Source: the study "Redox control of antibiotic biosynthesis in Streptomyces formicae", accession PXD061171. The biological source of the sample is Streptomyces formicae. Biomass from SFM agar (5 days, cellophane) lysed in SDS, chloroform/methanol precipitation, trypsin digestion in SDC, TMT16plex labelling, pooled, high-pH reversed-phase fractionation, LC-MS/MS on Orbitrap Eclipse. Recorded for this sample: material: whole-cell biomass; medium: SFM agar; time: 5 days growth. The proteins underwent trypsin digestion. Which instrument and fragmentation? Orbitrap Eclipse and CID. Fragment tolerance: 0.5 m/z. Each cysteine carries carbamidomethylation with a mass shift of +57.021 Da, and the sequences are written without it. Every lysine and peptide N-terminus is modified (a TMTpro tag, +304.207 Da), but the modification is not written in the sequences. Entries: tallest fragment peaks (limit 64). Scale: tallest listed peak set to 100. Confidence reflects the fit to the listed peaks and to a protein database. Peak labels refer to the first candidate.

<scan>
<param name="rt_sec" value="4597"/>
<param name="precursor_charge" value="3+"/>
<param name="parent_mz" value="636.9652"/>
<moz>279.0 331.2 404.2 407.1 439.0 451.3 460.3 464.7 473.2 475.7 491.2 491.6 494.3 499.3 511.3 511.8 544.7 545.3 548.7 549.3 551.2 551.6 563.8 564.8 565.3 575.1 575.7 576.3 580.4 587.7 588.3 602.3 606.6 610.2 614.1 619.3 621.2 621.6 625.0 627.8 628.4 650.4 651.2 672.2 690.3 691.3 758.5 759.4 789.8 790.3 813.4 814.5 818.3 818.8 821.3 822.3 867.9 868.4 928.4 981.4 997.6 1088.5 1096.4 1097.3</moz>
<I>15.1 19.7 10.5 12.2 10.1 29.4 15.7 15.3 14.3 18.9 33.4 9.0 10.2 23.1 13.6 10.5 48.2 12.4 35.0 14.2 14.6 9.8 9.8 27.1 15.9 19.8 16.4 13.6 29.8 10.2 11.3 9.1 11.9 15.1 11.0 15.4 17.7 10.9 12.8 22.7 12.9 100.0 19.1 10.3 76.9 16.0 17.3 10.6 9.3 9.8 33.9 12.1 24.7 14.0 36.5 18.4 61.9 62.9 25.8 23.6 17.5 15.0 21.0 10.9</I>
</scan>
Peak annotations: y_3 = 331.2 | y_4 = 460.3 | y_5 = 575.1 | y_6 = 690.3 | y_7 = 821.3 | y_8 = 981.4 | y_8++ = 491.2 | y_9 = 1096.4 | y_9++ = 548.7 | b_1 = 404.2 | b_2 = 551.2 | b_3 = 650.4 | b_4 = 813.4 | b_5 = 928.4 | b_6 = 1088.5 | b_6++ = 544.7 | b_7++ = 610.2 | b_10++ = 790.3 | b_11++ = 818.3 | b_12++ = 867.9 | b_3 M+1 = 651.2 | y_6 M+1 = 691.3 | b_4 M+1 = 814.5 | y_7 M+1 = 822.3 | y_9 M+1 = 1097.3
Top candidate: VFVYDCMDDEGVR
Match probability: 99%
Mods: only the fixed ones; Formula: C76[13C]7H126N18[15N]2O27S2; Theoretical neutral mass: 1907.8718 Da; Error: +1.0 ppm; Intensity explained: 54%; Bonds covered: 12 of 12; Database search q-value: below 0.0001; Protein match: Peptide deformylase (def, A0A291QFZ6); Residues: 96-108; Protein's organism: Streptomyces formicae; Precursor neutral mass: 1907.874 Da; Order not fixed by the main ion series: none